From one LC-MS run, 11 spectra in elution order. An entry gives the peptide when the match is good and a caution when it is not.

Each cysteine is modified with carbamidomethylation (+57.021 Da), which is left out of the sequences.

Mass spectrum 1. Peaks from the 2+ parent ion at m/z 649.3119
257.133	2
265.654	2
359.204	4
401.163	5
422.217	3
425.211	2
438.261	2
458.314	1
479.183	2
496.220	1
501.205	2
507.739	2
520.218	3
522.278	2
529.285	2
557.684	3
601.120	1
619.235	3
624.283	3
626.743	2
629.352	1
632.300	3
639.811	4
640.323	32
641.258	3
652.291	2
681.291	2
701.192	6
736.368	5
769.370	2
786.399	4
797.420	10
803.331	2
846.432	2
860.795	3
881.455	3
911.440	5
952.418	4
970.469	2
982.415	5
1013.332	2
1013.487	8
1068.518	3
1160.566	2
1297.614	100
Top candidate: HFDTPAATPQGR, low, 40% / other, low, 60%
Measured neutral mass: 1296.609 Da
Assignments: b4 at 501.205; precursor-H2O++ at 640.323; y8 at 797.420; y9-NH3 at 881.455; y10 at 1013.487; y11 at 1160.566

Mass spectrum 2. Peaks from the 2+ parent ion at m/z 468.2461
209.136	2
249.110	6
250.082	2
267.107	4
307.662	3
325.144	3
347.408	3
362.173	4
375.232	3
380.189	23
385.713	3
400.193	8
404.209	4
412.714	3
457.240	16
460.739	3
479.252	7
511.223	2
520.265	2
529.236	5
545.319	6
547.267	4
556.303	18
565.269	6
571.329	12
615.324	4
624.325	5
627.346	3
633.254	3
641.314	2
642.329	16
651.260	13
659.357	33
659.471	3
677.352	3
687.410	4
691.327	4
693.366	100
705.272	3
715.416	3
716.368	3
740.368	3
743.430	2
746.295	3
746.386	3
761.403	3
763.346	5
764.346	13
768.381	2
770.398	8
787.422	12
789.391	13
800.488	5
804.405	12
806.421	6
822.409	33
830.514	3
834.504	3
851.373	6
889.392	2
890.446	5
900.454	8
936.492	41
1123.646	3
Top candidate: no confident match
Measured neutral mass: 934.478 Da

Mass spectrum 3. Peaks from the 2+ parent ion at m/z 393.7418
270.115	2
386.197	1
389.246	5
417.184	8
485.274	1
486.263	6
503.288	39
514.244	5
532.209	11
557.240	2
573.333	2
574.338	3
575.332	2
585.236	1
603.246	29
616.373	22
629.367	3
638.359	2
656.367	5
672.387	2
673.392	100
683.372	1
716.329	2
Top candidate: LGINTIR, low, 45% / LGLNTIR, low, 45%
The sequence fits with Ile and with Leu.
Measured neutral mass: 785.469 Da
Assignments (best match): y3 at 389.246; y4-H2O at 485.274; y4-NH3 at 486.263; y4 at 503.288; y5 at 616.373; y6-NH3 at 656.367; y6 at 673.392

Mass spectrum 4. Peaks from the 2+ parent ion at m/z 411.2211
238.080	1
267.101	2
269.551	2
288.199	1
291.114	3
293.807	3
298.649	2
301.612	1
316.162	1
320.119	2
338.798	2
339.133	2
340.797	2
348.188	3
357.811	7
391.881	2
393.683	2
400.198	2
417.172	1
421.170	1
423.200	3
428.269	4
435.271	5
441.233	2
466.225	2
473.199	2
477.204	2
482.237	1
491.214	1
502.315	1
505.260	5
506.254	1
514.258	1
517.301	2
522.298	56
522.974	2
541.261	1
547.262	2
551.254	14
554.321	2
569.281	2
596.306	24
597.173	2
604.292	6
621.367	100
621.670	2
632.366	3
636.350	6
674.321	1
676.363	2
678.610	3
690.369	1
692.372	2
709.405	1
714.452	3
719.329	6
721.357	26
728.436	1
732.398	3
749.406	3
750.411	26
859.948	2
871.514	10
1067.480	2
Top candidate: AEVSFLR, fairly high, 85% / other, very low, 15%
Modified residues: none
Explained intensity: 50%
Bond coverage: 5 of 6
Protein's organism: Periconia digitata
Measured neutral mass: 820.428 Da
Assignments: y2 at 288.199; int SFL at 348.188; y3 at 435.271; y4 at 522.298; y5 at 621.367; y6-H2O at 732.398; y6 at 750.411

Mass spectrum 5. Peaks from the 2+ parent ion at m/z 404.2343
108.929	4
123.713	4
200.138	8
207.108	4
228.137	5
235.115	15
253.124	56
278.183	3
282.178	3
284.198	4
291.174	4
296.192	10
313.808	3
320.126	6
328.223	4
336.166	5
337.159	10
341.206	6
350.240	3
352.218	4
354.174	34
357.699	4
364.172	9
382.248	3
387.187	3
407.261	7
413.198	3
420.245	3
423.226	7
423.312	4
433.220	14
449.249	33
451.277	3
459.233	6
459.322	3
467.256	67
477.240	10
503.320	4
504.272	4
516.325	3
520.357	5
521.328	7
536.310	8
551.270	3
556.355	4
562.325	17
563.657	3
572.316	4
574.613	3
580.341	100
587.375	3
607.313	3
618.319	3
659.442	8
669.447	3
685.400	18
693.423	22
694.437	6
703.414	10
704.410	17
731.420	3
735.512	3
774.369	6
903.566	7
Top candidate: no reliable match
Measured neutral mass: 806.454 Da

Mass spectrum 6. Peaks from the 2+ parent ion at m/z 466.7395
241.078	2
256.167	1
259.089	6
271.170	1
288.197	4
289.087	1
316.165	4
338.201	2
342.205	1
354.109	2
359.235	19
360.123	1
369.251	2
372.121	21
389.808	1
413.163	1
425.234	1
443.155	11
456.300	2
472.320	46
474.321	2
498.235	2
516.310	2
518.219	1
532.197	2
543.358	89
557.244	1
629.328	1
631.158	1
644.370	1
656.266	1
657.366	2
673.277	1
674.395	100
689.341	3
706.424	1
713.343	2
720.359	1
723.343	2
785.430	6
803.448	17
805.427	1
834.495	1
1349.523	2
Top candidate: EEMALALR, high, 98%
Modified residues: none
Explained intensity: 88%
Bond coverage: 6 of 7
Protein's organism: Periconia digitata
Measured neutral mass: 931.464 Da
Assignments: b2-H2O at 241.078; b2 at 259.089; y2-NH3 at 271.170; y2 at 288.197; int MAL at 316.165; y3-NH3 at 342.205; y3 at 359.235; b3-H2O at 372.121; b4-H2O at 443.155; y4 at 472.320; y5 at 543.358; y6-NH3 at 657.366; y6 at 674.395; y7-H2O at 785.430; y7 at 803.448

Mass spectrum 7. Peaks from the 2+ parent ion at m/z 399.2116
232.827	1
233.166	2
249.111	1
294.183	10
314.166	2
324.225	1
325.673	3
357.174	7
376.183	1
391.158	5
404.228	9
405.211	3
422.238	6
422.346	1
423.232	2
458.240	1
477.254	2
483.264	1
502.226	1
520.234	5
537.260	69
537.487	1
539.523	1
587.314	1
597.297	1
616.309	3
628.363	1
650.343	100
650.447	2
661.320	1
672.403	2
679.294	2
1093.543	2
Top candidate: not identified
Measured neutral mass: 796.409 Da

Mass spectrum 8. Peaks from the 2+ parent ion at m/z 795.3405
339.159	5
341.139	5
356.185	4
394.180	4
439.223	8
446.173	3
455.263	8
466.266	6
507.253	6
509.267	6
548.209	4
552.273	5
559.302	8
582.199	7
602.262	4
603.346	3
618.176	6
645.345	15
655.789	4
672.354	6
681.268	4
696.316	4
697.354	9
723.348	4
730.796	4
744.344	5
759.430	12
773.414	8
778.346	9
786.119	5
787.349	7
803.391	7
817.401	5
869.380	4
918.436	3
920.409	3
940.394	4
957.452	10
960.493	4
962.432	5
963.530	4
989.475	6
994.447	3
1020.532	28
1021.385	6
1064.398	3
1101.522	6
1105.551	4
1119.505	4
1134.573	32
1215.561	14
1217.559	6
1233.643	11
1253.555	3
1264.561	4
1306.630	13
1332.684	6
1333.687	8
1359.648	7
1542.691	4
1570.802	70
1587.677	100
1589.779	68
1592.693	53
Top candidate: not identified
Measured neutral mass: 1588.666 Da

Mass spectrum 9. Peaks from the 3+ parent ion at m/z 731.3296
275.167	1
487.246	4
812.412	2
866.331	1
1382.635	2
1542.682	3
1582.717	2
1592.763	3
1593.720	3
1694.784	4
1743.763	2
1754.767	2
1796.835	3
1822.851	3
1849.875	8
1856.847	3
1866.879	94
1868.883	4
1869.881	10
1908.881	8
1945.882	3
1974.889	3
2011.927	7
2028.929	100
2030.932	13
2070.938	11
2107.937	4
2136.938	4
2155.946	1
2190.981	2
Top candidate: no confident match
Measured neutral mass: 2190.967 Da

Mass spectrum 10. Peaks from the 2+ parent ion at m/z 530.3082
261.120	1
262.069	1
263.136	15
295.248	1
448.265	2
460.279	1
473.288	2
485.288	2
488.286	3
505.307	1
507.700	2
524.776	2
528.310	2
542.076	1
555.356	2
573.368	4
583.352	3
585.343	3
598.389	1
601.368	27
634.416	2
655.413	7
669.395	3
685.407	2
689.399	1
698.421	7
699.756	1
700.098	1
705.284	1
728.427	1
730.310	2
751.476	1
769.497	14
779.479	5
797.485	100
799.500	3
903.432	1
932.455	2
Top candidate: unidentified
Measured neutral mass: 1058.602 Da

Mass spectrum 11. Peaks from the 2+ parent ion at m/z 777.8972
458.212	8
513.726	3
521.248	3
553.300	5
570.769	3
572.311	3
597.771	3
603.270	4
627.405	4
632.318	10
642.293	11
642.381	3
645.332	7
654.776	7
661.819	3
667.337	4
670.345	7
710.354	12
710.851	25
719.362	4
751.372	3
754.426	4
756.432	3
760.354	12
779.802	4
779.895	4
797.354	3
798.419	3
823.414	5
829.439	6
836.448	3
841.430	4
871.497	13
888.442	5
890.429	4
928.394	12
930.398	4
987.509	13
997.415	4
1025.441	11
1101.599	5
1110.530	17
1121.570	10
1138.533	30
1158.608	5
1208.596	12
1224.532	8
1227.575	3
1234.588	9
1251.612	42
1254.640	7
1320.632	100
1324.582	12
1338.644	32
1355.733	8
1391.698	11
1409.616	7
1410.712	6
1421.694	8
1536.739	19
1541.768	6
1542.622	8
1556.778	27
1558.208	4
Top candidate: unknown
Measured neutral mass: 1553.780 Da

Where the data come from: The analysed material came from Periconia digitata. Digestion was done with trypsin. Spectra were acquired on timsTOF Pro.